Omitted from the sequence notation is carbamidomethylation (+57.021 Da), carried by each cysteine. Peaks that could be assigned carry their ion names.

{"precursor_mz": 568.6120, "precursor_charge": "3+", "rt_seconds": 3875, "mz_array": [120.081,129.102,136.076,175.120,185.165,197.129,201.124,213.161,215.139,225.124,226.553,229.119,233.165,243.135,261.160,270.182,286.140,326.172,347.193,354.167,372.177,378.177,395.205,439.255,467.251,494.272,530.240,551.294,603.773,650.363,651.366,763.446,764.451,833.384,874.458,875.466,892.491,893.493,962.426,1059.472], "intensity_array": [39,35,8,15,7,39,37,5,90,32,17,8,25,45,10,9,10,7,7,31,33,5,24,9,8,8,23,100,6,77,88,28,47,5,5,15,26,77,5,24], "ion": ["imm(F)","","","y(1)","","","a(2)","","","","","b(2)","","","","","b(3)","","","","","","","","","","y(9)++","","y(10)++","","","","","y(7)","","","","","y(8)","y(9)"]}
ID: DIGVLFPEDDENKGR
Confidence: 99%
Mods: none
Formula: C73H114N20O27
Monoisotopic mass: 1702.8162 Da
Error: -1.2 ppm
Cleavages seen: 7 of 14
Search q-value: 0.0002
From protein: 2-C-methyl-D-erythritol 2,4-cyclodiphosphate synthase (ispF, H9U9N6)
Probably co-isolated: ELEIVGVGYR, 2+, precursor 567.81. Ions: 243.135 [b(2)] | 372.177 [b(3)] | 395.205 [y(3)] | 494.272 [y(4)] | 551.294 [y(5)] | 650.363 [y(6)] | 763.446 [y(7)] | 892.491 [y(8)]

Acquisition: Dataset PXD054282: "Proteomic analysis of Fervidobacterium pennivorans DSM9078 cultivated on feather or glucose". Source organism: Fervidobacterium pennivorans DSM 9078. Proteins were extracted by bead-beating, briefly run into SDS-PAGE as a single band, alkylated and digested with trypsin. Peptides were analysed on an Orbitrap Exploris 480 in data-dependent mode and quantified by spectral counting. The sample: strain: DSM 9078; genome: CP003260. Peptides were produced with trypsin as the protease. Acquisition was done on Orbitrap Exploris 480.